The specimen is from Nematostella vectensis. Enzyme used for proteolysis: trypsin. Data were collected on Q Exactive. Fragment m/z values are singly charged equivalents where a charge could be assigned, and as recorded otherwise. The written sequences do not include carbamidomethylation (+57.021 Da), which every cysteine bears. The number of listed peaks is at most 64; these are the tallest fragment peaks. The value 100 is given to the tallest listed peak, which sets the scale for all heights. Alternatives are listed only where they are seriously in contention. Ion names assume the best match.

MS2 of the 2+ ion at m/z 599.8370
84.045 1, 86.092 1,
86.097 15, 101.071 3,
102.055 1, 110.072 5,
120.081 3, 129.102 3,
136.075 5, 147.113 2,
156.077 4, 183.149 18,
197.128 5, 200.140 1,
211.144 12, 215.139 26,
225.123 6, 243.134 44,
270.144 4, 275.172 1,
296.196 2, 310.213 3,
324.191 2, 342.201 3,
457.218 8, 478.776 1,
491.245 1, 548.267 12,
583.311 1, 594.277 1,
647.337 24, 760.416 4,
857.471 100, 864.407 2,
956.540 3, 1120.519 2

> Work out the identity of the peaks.
147.11 (y1 +K), 275.17 (y3 +GA), 491.25 (y5 +SE), 548.27 (y6 +G), 647.34 (y7 +V), 760.42 (y8 +I), 857.47 (y9 +P), 956.54 (y10 +V), 478.78 (y10++), 243.13 (b2 +EL), 342.20 (b3 +V), 129.10 (y1-H2O), 200.14 (y2-H2O), 225.12 (b2-H2O), 324.19 (b3-H2O), 102.06 (a1), 215.14 (a2), 183.15 (int(PI-CO)), 197.13 (int(VP)), 211.14 (int(PI)), 310.21 (int(LVP)), 583.31 (int(PIVGSE)), 84.05 (imm E-H2O), 86.10 (imm L/I)

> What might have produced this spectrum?
ELVPIVGSEGAK (99%)

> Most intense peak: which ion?
The identity of the m/z 857.471 peak is y9: the last 9 residues (PIVGSEGAK), charge 1+.

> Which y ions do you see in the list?
y1, y3, y5, y6, y7, y8, y9 and y10.